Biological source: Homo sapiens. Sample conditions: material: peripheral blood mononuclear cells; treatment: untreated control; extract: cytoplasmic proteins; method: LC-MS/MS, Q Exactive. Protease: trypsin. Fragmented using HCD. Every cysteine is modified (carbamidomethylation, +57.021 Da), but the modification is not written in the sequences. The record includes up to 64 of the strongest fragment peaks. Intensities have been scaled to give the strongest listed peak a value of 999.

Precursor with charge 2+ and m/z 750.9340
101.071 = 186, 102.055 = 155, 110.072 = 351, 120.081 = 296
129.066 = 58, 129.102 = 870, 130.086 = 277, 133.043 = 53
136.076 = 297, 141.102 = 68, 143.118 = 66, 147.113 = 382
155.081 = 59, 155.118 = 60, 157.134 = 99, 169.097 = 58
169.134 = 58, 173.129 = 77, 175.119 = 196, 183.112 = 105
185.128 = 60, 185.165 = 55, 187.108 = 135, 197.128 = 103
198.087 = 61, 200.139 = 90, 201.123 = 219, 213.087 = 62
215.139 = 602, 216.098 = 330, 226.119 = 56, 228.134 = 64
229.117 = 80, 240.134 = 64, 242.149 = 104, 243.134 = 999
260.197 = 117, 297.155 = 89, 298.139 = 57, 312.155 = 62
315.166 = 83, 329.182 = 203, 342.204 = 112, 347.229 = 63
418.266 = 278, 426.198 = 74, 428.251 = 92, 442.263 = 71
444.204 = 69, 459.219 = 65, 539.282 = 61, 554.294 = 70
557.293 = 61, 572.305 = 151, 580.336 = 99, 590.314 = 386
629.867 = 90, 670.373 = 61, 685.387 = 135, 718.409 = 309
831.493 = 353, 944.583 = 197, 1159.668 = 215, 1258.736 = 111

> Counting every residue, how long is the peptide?
Peptide length = 14 residues.

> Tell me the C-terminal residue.
Lysine, i.e. K.

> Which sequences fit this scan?
1. IEVSQLLKGDASLK, probability 0.99

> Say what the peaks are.
immonium Q at 101.071, immonium E at 102.055, y(1)-H2O+ at 129.102, y(1)-NH3+ at 130.086, y(1)+ at 147.113, int. VS-H2O at 169.097, int. SL-CO at 173.129, int. SL-H2O at 183.112, int. VS at 187.108, int. SQ-H2O at 198.087, int. SL at 201.123, a(2)+ at 215.139, int. SQ at 216.098, int. EV at 229.117, int. QL at 242.149, b(2)+ at 243.134, y(2)+ at 260.197, int. VSQ-H2O at 297.155, int. VSQ at 315.166, int. SQL at 329.182, b(3)+ at 342.204, y(3)+ at 347.229, y(4)+ at 418.266, int. VSQL at 428.251, int. SQLL at 442.263, b(5)-H2O+ at 539.282, b(5)+ at 557.293, y(6)-H2O+ at 572.305, y(11)++ at 580.336, y(6)+ at 590.314, y(12)++ at 629.867, b(6)+ at 670.373, y(13)-H2O++ at 685.387, y(7)+ at 718.409, y(8)+ at 831.493, y(9)+ at 944.583, y(11)+ at 1159.668, y(12)+ at 1258.736

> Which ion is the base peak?
The signal at m/z 243.134 corresponds to b(2)+, namely the first 2 residues (IE), charge 1+.

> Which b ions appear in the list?
b2, b3, b5 and b6.